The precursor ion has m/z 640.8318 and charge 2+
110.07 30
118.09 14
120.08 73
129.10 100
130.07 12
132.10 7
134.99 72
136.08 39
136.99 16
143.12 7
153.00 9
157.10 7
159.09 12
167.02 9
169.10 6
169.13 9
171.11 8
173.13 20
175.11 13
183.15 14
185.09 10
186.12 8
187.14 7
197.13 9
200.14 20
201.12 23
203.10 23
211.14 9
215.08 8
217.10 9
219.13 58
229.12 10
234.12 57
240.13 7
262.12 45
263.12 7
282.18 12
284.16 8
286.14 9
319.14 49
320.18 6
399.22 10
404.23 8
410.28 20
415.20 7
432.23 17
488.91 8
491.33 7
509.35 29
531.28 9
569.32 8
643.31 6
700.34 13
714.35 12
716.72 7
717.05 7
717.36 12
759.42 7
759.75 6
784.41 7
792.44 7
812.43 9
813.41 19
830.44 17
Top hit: NFGIVEGLMTTV (almost certain, 99%)
Modifications: none; Molecular formula: C57H93N13O18S; Precursor mass error: +0.6 ppm; Share of listed intensity explained: 38%; Cleavages seen: 8 of 11; Source protein: Glyceraldehyde-3-phosphate dehydrogenase (GAPDH, P04406); Protein's organism: Homo sapiens; Measured neutral mass: 1279.649 Da; Residues the ladder does not order: N1-F2, V5-G7
Peak assignments: 118.09 [y1+], 120.08 [immonium F], 201.12 [y2-H2O+], 219.13 [y2+], 234.12 [a2+], 262.12 [b2+], 319.14 [b3+], 320.18 [y3+], 415.20 [b4-NH3+], 432.23 [b4+], 643.31 [b6-NH3+], 700.34 [b7-NH3+], 717.36 [b7+], 812.43 [b8-H2O+], 813.41 [b8-NH3+], 830.44 [b8+]

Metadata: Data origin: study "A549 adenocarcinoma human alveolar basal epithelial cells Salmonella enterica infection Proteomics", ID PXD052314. The study covers Escherichia coli and Homo sapiens. Sample conditions: strain: A549; material: cells. Keep in mind that nobody digested this sample with a protease before measuring it. Acquired on Orbitrap Exploris 480 with HCD.